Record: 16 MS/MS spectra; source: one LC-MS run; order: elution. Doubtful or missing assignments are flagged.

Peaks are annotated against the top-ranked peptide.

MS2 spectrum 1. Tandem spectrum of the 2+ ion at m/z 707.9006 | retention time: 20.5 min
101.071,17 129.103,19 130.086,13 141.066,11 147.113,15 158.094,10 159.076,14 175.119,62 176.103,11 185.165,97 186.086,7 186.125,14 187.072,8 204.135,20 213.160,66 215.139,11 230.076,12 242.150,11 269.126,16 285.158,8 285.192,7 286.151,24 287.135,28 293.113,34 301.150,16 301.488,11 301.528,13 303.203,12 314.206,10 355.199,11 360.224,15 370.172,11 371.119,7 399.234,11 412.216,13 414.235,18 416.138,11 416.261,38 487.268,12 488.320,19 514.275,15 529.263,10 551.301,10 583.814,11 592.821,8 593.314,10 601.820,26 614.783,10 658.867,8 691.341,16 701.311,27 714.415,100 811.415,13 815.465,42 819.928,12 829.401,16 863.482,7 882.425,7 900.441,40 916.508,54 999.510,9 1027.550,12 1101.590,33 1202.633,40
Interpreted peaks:
- imm(Q), 101.071
- y1-H2O+, 129.103
- y1-NH3+, 130.086
- int. TG-H2O, 141.066
- y1+, 147.113
- int. GQ-CO, 158.094
- int. TG, 159.076
- a2+, 185.165
- int. GQ, 186.086
- b2+, 213.160
- int. LT, 215.139
- int. TGQ-H2O, 269.126
- y3-H2O+, 285.192
- int. TGQ, 287.135
- y3+, 303.203
- b3+, 314.206
- y7-H2O++, 399.234
- int. PEK[Carbamidomethyl], 412.216
- y4+, 488.320
- y9-NH3++, 514.275
- y10++, 551.301
- y11-H2O++, 592.821
- y11-NH3++, 593.314
- y11++, 601.820
- y6+, 714.415
- y7+, 815.465
- y8+, 916.508
- y9-NH3+, 1027.550
- y10+, 1101.590
- y11+, 1202.633
Best hit: VLTGQTTPEK[Carbamidomethyl]GVK
Confidence: possible, 50%

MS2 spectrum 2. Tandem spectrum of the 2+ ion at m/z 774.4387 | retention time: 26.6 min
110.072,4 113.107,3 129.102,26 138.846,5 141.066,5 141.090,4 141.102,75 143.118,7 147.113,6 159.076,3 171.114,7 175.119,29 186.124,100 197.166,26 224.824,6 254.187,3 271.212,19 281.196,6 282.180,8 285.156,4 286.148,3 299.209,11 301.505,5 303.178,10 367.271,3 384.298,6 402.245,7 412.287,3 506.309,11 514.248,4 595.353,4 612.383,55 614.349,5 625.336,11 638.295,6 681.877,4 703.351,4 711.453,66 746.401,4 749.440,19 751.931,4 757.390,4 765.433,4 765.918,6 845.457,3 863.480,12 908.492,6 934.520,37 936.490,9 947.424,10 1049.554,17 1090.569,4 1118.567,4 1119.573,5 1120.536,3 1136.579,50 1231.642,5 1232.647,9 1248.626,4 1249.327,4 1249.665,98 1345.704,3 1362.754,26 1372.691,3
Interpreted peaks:
- imm(H), 110.072
- y1+, 175.119
- a2+, 271.212
- b2-H2O+, 281.196
- b2-NH3+, 282.180
- y2-NH3+, 286.148
- b2+, 299.209
- y2+, 303.178
- a3+, 384.298
- y3+, 402.245
- b3+, 412.287
- y5-NH3+, 595.353
- y5+, 612.383
- b5+, 614.349
- y11++, 625.336
- y12++, 681.877
- y6+, 749.440
- precursor-H2O++, 765.433
- precursor-NH3++, 765.918
- y7+, 863.480
- a8+, 908.492
- y8+, 934.520
- b8+, 936.490
- y9+, 1049.554
- y10-H2O+, 1118.567
- y10-H2O+ iso1, 1119.573
- y10+, 1136.579
- y11-H2O+, 1231.642
- y11-NH3+, 1232.647
- y11+, 1249.665
- y12+, 1362.754
Best hit: K[Carbamidomethyl]ILSDANHPLVQR
Confidence: possible, 55%
Competing matches: [Carbamidomethyl]-KILSDANHPLVQR [unlikely, 35%]
Same sequence; the site is what is uncertain.

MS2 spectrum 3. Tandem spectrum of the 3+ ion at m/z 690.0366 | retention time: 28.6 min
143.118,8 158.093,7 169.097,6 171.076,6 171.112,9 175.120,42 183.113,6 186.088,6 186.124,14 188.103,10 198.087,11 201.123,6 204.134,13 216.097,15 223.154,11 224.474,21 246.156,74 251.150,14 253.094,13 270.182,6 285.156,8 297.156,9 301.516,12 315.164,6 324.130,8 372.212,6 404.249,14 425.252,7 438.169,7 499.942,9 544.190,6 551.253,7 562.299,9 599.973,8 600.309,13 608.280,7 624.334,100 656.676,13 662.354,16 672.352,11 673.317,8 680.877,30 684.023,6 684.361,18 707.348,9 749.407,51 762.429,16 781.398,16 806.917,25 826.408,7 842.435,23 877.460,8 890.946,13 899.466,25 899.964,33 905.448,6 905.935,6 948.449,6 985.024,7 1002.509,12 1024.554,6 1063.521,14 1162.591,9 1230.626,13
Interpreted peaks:
- int. GI-CO, 143.118
- y1-NH3+, 158.093
- int. GI, 171.112
- y1+, 175.120
- int. NA, 186.088
- y3++, 188.103
- int. HL-CO, 223.154
- y2+, 246.156
- int. HL, 251.150
- int. DH, 253.094
- b3+, 270.182
- int. GIN, 285.156
- int. ADH, 324.130
- y16+++, 599.973
- y16+++ iso1, 600.309
- y11++, 624.334
- y18+++, 656.676
- y12++, 680.877
- precursor-NH3+++, 684.023
- precursor-NH3+++ iso1, 684.361
- b7+, 707.348
- y13++, 749.407
- y7+, 781.398
- y14++, 806.917
- y15++, 842.435
- y16-NH3++, 890.946
- y16++, 899.466
- y16++ iso1, 899.964
- y11-NH3+, 1230.626
Best hit: VGINADHLPVNRPHATEAR at M+1
Confidence: confident, 99%
Calculated monoisotopic mass: 2066.0770 Da

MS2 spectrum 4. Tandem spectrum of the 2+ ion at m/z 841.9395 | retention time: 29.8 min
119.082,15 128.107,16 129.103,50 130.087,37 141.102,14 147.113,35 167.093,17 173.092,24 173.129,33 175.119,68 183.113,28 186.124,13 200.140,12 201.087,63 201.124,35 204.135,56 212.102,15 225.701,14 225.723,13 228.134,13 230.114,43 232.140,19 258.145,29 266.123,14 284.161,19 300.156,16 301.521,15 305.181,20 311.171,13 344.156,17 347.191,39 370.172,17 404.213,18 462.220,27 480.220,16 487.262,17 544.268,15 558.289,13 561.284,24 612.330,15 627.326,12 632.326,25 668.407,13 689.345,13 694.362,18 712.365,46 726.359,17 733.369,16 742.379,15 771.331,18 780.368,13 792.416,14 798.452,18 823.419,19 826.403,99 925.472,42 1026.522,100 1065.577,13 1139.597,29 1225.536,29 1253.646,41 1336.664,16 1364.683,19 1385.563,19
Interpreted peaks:
- y1-H2O+, 129.103
- y1-NH3+, 130.087
- y1+, 147.113
- int. AE-CO, 173.092
- a2+, 173.129
- b2-H2O+, 183.113
- int. NL-CO, 200.140
- int. AE, 201.087
- b2+, 201.124
- int. TQ-H2O, 212.102
- int. NL, 228.134
- int. TQ, 230.114
- y2-H2O+, 258.145
- int. H[Carbamidomethyl]A, 266.123
- b3-H2O+, 284.161
- int. TQN, 344.156
- y3+, 347.191
- y4+, 462.220
- int. H[Carbamidomethyl]AVD, 480.220
- b5+, 544.268
- y5+, 561.284
- y11++, 627.326
- y6+, 632.326
- y13-NH3++, 733.369
- y14++, 792.416
- y7+, 826.403
- y8+, 925.472
- y9+, 1026.522
- y10+, 1139.597
- y11+, 1253.646
- b12+, 1336.664
- y12-NH3+, 1364.683
Best hit: VTTQNLTVH[Carbamidomethyl]AVDAEK
Confidence: likely, 70%

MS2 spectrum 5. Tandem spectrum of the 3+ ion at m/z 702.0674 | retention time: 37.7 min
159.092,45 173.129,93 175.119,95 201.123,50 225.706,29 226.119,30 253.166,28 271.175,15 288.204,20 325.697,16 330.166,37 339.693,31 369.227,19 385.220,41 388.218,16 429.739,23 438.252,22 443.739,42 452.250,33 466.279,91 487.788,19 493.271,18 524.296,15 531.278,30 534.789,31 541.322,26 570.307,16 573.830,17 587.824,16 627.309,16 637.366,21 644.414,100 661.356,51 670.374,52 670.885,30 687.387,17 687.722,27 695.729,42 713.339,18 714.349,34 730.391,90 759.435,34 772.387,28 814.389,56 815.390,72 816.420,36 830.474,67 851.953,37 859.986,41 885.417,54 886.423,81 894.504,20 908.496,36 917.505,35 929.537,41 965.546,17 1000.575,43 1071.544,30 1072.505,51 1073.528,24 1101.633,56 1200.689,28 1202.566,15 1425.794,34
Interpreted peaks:
- int. VT-CO, 173.129
- y1+, 175.119
- int. VT, 201.123
- int. PQ, 226.119
- b2-NH3+, 253.166
- y2-NH3+, 271.175
- y2+, 288.204
- b5++, 339.693
- b3+, 385.220
- b6++, 388.218
- b7-NH3++, 443.739
- b7++, 452.250
- b8-NH3++, 493.271
- b4-NH3+, 524.296
- b4+, 541.322
- b10++, 587.824
- b11++, 637.366
- y6+, 644.414
- b5-NH3+, 661.356
- precursor-H2O+++, 695.729
- b13++, 730.391
- y7+, 759.435
- b15++, 816.420
- y8+, 830.474
- b16++, 851.953
- y16++, 859.986
- b17++, 908.496
- y17++, 917.505
- y9+, 929.537
- y10+, 1000.575
- y11+, 1101.633
- y12+, 1200.689
- y14+, 1425.794
Best hit: IRDRHPQVTAVADTAALIR at M+1
Confidence: confident, 99%
Calculated monoisotopic mass: 2102.1709 Da

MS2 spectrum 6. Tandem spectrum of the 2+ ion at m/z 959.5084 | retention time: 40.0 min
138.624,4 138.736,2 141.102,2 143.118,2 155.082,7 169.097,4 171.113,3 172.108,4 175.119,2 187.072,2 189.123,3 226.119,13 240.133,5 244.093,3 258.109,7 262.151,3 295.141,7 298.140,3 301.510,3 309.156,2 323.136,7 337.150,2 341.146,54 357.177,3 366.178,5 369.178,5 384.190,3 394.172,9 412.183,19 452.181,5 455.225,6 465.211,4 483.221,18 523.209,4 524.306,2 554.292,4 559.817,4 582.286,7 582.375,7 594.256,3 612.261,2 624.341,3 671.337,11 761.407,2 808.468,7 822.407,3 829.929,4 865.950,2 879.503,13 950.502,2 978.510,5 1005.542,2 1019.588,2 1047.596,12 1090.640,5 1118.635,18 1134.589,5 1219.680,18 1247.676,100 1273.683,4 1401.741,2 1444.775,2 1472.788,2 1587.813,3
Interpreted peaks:
- int. AP-CO, 141.102
- a2+, 143.118
- int. PG, 155.082
- int. AP, 169.097
- b2+, 171.113
- int. AD, 187.072
- y2+, 189.123
- int. PGA, 226.119
- int. APA, 240.133
- int. GAD, 244.093
- int. ADA, 258.109
- int. PEA, 298.140
- int. PGAD, 341.146
- int. DAAV, 357.177
- int. EAPA, 369.178
- int. PGADA, 412.183
- int. PGADAA, 483.221
- b11++, 524.306
- b12++, 559.817
- b6+, 582.375
- b13++, 624.341
- y8+, 671.337
- b8+, 808.468
- b18++, 829.929
- b9+, 879.503
- precursor-H2O++, 950.502
- b11+, 1047.596
- a12+, 1090.640
- b12+, 1118.635
- a13+, 1219.680
- b13+, 1247.676
- b15+, 1401.741
- b16+, 1472.788
- b17+, 1587.813
Best hit: LGVGVRPEAPAAEPGADAAVA
Confidence: confident, 99%
Calculated monoisotopic mass: 1916.9956 Da

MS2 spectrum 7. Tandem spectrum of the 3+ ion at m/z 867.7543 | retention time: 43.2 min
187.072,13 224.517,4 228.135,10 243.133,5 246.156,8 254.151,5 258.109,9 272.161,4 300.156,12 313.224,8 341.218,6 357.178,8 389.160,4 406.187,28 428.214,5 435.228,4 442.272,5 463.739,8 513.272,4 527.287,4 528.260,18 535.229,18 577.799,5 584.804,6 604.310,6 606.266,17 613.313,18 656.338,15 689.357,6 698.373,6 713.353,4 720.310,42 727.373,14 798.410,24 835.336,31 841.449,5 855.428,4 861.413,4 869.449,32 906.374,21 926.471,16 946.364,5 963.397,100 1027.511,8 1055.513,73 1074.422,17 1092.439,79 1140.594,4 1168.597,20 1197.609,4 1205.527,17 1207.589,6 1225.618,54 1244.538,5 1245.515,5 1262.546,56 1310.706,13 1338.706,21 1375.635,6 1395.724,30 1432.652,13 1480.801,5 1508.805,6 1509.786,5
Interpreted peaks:
- int. GE, 187.072
- int. GLG, 228.135
- int. EL, 243.133
- y2+, 246.156
- int. AGE, 258.109
- a3+, 272.161
- b3+, 300.156
- int. LGLG, 341.218
- int. GELG, 357.178
- y3-NH3+, 389.160
- y3+, 406.187
- b9++, 435.228
- b10++, 463.739
- b11++, 528.260
- y4+, 535.229
- b12++, 584.804
- b13-H2O++, 604.310
- y5+, 606.266
- b13++, 613.313
- b6+, 656.338
- b15-H2O++, 689.357
- b15++, 698.373
- y6+, 720.310
- b7+, 727.373
- b8+, 798.410
- y7+, 835.336
- a9+, 841.449
- precursor-H2O+++, 861.413
- b9+, 869.449
- y8+, 906.374
- b10+, 926.471
- y9-NH3+, 946.364
- y9+, 963.397
- a11+, 1027.511
- b11+, 1055.513
- y10-H2O+, 1074.422
- y10+, 1092.439
- b12+, 1168.597
- y11+, 1205.527
- b13+, 1225.618
- y12-H2O+, 1244.538
- y12-NH3+, 1245.515
- y12+, 1262.546
- a14+, 1310.706
- b14+, 1338.706
- y13+, 1375.635
- b15+, 1395.724
- y14+, 1432.652
- b16+, 1508.805
Best hit: AVERAEAAAGELGLGIEGADNAEC[Carbamidomethyl]AR at M+1
Confidence: confident, 99%
Calculated monoisotopic mass: 2599.2296 Da

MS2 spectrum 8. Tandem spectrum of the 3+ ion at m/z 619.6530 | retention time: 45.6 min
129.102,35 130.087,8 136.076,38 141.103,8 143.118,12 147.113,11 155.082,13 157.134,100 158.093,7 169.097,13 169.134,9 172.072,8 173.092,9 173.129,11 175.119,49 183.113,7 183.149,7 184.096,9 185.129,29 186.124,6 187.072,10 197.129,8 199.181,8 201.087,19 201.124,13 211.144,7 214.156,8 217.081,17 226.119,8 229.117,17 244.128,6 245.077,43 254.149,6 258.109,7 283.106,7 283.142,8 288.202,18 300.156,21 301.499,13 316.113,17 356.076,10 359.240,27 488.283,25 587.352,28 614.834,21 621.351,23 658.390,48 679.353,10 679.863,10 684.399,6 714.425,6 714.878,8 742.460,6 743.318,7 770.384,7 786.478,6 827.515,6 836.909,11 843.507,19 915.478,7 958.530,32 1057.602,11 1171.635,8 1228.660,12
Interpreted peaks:
- a2+, 157.134
- y1-NH3+, 158.093
- int. GN, 172.072
- int. EA-CO, 173.092
- y1+, 175.119
- b2+, 185.129
- int. EG, 187.072
- int. EA, 201.087
- int. LD-CO, 201.124
- int. DE-CO, 217.081
- int. LD, 229.117
- int. DE, 245.077
- int. AEG, 258.109
- y2+, 288.202
- b3+, 300.156
- int. DEA, 316.113
- y3+, 359.240
- y4+, 488.283
- y5+, 587.352
- y11++, 614.834
- y6+, 658.390
- y12++, 679.353
- y13++, 714.878
- y14-H2O++, 770.384
- y15++, 836.909
- y7+, 843.507
- y8+, 958.530
- y9+, 1057.602
- y10+, 1171.635
- y11+, 1228.660
Best hit: ALDEAEGNVDK[Carbamidomethyl]AVEALR
Confidence: likely, 70%

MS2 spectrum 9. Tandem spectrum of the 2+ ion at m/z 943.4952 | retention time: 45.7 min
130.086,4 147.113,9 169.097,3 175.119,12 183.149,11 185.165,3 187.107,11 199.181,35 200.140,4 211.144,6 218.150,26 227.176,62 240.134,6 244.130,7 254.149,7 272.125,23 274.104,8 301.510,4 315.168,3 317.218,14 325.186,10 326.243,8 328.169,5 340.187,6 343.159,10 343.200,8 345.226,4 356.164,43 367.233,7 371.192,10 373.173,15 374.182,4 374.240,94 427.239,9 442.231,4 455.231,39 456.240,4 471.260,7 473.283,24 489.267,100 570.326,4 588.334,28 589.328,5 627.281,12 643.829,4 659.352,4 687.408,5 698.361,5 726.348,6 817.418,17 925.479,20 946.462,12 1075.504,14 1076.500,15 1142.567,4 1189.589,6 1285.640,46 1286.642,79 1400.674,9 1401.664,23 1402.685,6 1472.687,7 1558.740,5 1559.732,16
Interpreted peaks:
- y1+, 175.119
- a2+, 199.181
- b2+, 227.176
- int. SAD, 274.104
- b3+, 326.243
- int. PIE, 340.187
- y3+, 345.226
- int. VSAD, 373.173
- y4+, 473.283
- y6+, 659.352
- y8+, 817.418
- y9+, 946.462
- y10+, 1075.504
- y10+ iso1, 1076.500
- y12+, 1285.640
- y12+ iso1, 1286.642
- y13+, 1400.674
- y15+, 1558.740
- y15+ iso1, 1559.732
Best hit: LLVSADPIEEGTADQAVR at M+2
Confidence: confident, 99%
Calculated monoisotopic mass: 1882.9636 Da

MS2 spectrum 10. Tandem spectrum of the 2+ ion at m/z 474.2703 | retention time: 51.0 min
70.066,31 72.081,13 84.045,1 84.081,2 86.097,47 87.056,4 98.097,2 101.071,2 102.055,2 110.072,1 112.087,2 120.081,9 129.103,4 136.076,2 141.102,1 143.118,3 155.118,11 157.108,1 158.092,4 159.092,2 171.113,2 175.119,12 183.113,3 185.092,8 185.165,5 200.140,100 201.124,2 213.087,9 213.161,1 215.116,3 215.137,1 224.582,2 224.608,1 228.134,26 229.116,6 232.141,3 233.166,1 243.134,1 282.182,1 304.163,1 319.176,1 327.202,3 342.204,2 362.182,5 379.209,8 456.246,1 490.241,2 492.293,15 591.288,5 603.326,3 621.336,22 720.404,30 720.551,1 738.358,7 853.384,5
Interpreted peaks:
- imm(V), 72.081
- imm(E-H2O), 84.045
- imm(L/I), 86.097
- a1+, 87.056
- imm(E), 102.055
- imm(R-NH3), 112.087
- imm(F), 120.081
- y1-H2O+, 157.108
- y1-NH3+, 158.092
- y1+, 175.119
- int. LV-CO, 185.165
- a2+, 200.140
- int. VE-CO, 201.124
- int. LV, 213.161
- y2-NH3+, 215.116
- int. EI-CO, 215.137
- b2+, 228.134
- int. VE, 229.116
- y2+, 232.141
- int. EI, 243.134
- b3+, 327.202
- int. LVE, 342.204
- y3-NH3+, 362.182
- y3+, 379.209
- b4+, 456.246
- y4+, 492.293
- y5-H2O+, 603.326
- y5+, 621.336
- y6+, 720.404
Best hit: [Carbamidomethyl]-GLVEIFGR
Confidence: likely, 70%

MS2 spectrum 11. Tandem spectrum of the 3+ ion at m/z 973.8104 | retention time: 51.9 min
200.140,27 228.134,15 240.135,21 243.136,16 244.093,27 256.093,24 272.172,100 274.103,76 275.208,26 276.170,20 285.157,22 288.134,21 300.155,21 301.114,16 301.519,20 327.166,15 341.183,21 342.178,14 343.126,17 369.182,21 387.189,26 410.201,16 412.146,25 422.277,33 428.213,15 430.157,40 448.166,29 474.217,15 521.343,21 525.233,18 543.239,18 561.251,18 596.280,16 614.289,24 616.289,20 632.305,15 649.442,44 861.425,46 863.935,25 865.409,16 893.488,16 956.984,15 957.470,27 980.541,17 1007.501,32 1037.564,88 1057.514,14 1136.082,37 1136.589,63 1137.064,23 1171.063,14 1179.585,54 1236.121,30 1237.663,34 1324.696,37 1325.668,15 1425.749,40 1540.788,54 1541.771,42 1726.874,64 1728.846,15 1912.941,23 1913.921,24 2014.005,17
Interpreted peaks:
- int. EL, 243.136
- b3-H2O+, 244.093
- int. SGE-H2O, 256.093
- int. SGE, 274.103
- y2+, 275.208
- int. FK, 276.170
- int. TW, 288.134
- int. GEL, 300.155
- b4-H2O+, 301.114
- int. SGEL, 387.189
- y3+, 422.277
- b5-H2O+, 430.157
- b5+, 448.166
- int. TWW, 474.217
- y4+, 521.343
- b6-H2O+, 543.239
- b6+, 561.251
- y5+, 649.442
- y15++, 863.935
- y16++, 956.984
- y8+, 980.541
- y17++, 1007.501
- y9+, 1037.564
- y20++, 1136.082
- y20++ iso1, 1136.589
- y21-NH3++, 1171.063
- y21++, 1179.585
- y22++, 1236.121
- y11+, 1237.663
- y12+, 1324.696
- y13+, 1425.749
- y14+, 1540.788
- y15+, 1726.874
- y16+, 1912.941
- y17+, 2014.005
Best hit: SSSGELSGTVTWWDTSTVGSEDKVFKK at M+1
Confidence: confident, 99%
Calculated monoisotopic mass: 2917.3981 Da

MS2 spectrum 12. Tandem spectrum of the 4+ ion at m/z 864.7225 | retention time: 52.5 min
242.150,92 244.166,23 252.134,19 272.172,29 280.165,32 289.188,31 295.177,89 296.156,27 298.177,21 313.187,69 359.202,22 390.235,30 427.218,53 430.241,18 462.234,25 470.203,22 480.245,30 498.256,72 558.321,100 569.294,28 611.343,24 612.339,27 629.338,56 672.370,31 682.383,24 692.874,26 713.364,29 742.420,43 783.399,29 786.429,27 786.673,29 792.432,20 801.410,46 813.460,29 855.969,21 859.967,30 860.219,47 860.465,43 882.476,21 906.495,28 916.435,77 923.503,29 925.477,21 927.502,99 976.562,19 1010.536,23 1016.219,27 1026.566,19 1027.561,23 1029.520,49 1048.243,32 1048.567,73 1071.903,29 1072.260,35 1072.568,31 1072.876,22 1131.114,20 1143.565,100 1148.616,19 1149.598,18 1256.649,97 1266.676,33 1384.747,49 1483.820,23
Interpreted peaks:
- b2+, 242.150
- int. PSL-H2O, 280.165
- y3+, 289.188
- b3-H2O+, 295.177
- b3-NH3+, 296.156
- int. PSL, 298.177
- b3+, 313.187
- y4+, 390.235
- int. PSLE, 427.218
- b5-NH3+, 480.245
- int. PSLEA, 498.256
- y6+, 558.321
- int. PSLEAI, 611.343
- y7+, 672.370
- y13++, 692.874
- y8-H2O+, 783.399
- y30++++, 786.429
- y30++++ iso1, 786.673
- b8-H2O+, 792.432
- y8+, 801.410
- y16++, 855.969
- precursor-H2O++++, 859.967
- precursor-NH3++++, 860.219
- precursor-NH3++++ iso1, 860.465
- y25+++, 882.476
- b9-NH3+, 906.495
- y9+, 916.435
- y18++, 976.562
- b20-NH3++, 1027.561
- y10+, 1029.520
- y30+++, 1048.243
- b11-NH3+, 1048.567
- y31+++, 1071.903
- y21++, 1131.114
- y11+, 1143.565
- y12+, 1256.649
- y24++, 1266.676
- y13+, 1384.747
- y14+, 1483.820
Best hit: QIAPSLEAIAAEHGDKIQVVKLNIDENPATAAK at M+1
Confidence: confident, 99%
Calculated monoisotopic mass: 3453.8467 Da

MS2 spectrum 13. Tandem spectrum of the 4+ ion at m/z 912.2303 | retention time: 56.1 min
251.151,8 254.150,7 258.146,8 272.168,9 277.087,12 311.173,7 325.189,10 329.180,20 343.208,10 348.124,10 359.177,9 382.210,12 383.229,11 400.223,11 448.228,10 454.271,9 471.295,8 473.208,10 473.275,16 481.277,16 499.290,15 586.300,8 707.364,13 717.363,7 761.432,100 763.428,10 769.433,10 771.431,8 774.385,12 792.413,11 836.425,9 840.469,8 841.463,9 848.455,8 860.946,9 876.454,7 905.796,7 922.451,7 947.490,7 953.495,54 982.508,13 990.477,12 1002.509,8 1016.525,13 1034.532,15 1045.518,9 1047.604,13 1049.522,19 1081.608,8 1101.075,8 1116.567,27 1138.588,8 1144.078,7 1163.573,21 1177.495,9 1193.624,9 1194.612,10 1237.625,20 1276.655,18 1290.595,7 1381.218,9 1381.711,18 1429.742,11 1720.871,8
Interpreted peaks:
- int. LH, 251.151
- int. GSL, 258.146
- a6+, 471.295
- int. PPYD, 473.208
- b6-H2O+, 481.277
- b6+, 499.290
- y12++, 707.364
- y6+, 761.432
- y15++, 860.946
- y7+, 876.454
- y8+, 947.490
- y25+++, 953.495
- y26+++, 982.508
- y9-H2O+, 1016.525
- y9+, 1034.532
- y10+, 1163.573
- y21++, 1193.624
- y11+, 1276.655
- y24++, 1381.218
- y24++ iso1, 1381.711
- y25++, 1429.742
- y15+, 1720.871
Best hit: VGSLAAVTSPPYDVVVRPDGLHHLESADPYNIVR at M+2
Confidence: probable, 90%
Calculated monoisotopic mass: 3642.8794 Da

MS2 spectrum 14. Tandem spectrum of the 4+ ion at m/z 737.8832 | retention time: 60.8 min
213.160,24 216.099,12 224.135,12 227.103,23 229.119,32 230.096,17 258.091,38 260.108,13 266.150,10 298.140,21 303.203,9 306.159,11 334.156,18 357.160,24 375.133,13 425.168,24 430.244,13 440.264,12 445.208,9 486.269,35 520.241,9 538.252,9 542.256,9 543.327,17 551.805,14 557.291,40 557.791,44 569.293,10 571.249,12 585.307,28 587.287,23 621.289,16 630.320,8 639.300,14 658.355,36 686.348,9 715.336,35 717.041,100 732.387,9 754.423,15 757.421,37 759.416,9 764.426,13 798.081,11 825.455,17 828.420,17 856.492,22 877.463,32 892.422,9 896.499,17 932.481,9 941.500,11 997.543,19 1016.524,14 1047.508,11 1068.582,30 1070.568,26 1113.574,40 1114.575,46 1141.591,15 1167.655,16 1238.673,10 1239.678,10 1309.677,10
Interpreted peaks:
- b2+, 229.119
- int. PEA, 298.140
- y3+, 303.203
- int. PPN[Deamidated]D, 425.168
- y4+, 440.264
- int. PEAF, 445.208
- y15+++, 486.269
- int. PPN[Deamidated]DL, 538.252
- b5+, 557.291
- y18+++, 585.307
- int. PEAFAA, 587.287
- int. PPN[Deamidated]DLT, 639.300
- y7+, 754.423
- y16++, 764.426
- y24+++, 798.081
- y8+, 825.455
- y18++, 877.463
- y9+, 896.499
- y10+, 997.543
- y11+, 1068.582
- y12+, 1167.655
- y13+, 1238.673
- y13+ iso1, 1239.678
Best hit: DLINTPPN[Deamidated]DLTPEAFAAVATAAGKEHGVK
Confidence: likely, 80%
Competing matches: DLINTPPNDLTPEAFAAVATAAGKEHGVK at M+1 [unlikely, 5%]
The 1 Da shift has two readings: isotope or deamidation.

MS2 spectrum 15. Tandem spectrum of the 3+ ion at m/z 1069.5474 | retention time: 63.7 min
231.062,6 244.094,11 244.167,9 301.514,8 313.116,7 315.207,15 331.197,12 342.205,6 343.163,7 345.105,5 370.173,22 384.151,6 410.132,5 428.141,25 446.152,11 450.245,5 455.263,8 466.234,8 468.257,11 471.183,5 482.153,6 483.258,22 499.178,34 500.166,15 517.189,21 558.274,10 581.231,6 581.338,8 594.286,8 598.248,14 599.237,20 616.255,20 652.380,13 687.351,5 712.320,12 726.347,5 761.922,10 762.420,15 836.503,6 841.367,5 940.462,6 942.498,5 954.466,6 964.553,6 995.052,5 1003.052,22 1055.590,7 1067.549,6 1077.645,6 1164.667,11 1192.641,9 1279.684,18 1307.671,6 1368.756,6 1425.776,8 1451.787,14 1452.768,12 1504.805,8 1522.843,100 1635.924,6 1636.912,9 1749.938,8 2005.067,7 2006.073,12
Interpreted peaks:
- b2+, 231.062
- int. NE, 244.094
- y2+, 244.167
- y3+, 331.197
- int. VIE, 342.205
- int. EVN, 343.163
- b3+, 345.105
- int. PSAN, 370.173
- b4-H2O+, 428.141
- b4+, 446.152
- y4-H2O+, 450.245
- y4+, 468.257
- int. PSANL, 483.258
- b5-H2O+, 499.178
- b5-NH3+, 500.166
- b5+, 517.189
- y5+, 581.338
- b6-H2O+, 598.248
- b6-NH3+, 599.237
- b6+, 616.255
- y6+, 652.380
- b7-NH3+, 712.320
- y15++, 761.922
- y15++ iso1, 762.420
- y8+, 836.503
- b8-NH3+, 841.367
- y9+, 964.553
- y20++, 1003.052
- y21++, 1067.549
- y10+, 1077.645
- y11+, 1164.667
- y13+, 1368.756
- y14+, 1425.776
- y15-H2O+, 1504.805
- y15+, 1522.843
- y16+, 1635.924
- y17+, 1749.938
- y20+, 2005.067
- y20+ iso1, 2006.073
Best hit: DDNTAVIEVNEPSANLPGGFSLQALAIHSPK at M+2
Confidence: probable, 90%
Competing matches: DDNTAVIEVN[Deamidated]EPSANLPGGFSLQALAIHSPK at M+1 [unlikely, 5%]
The 1 Da shift has two readings: isotope or deamidation.
Calculated monoisotopic mass: 3203.6099 Da

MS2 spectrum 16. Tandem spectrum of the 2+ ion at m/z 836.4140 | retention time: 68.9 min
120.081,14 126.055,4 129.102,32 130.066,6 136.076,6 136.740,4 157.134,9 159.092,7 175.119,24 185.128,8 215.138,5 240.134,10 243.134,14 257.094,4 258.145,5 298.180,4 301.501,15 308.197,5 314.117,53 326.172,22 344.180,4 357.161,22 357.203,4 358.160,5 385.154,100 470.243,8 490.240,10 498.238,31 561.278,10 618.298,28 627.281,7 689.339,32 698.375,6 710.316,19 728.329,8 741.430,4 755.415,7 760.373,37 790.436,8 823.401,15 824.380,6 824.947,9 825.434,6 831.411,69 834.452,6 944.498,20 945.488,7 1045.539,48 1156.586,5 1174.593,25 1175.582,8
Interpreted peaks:
- int. AL-CO, 157.134
- imm(W), 159.092
- y1+, 175.119
- int. AL, 185.128
- int. TL, 215.138
- int. LE, 243.134
- b2+, 257.094
- b3+, 314.117
- int. LET-H2O, 326.172
- int. LET, 344.180
- a4+, 357.161
- b4+, 385.154
- a5+, 470.243
- y3+, 490.240
- b5+, 498.238
- y4+, 561.278
- y5+, 618.298
- b6+, 627.281
- y6+, 689.339
- b7-H2O+, 710.316
- b7+, 728.329
- y7+, 760.373
- b8-H2O+, 823.401
- y8+, 831.411
- y9+, 944.498
- y10+, 1045.539
- y11+, 1174.593
Best hit: C[Pyro-carbamidomethyl]LGALETLAAAGAWER
Confidence: likely, 75%

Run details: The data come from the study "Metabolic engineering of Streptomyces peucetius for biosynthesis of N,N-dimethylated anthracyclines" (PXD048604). Organism of origin: Streptomyces peucetius subsp. caesius. Proteolytic enzyme: trypsin. Instrument: Q Exactive HF, HCD.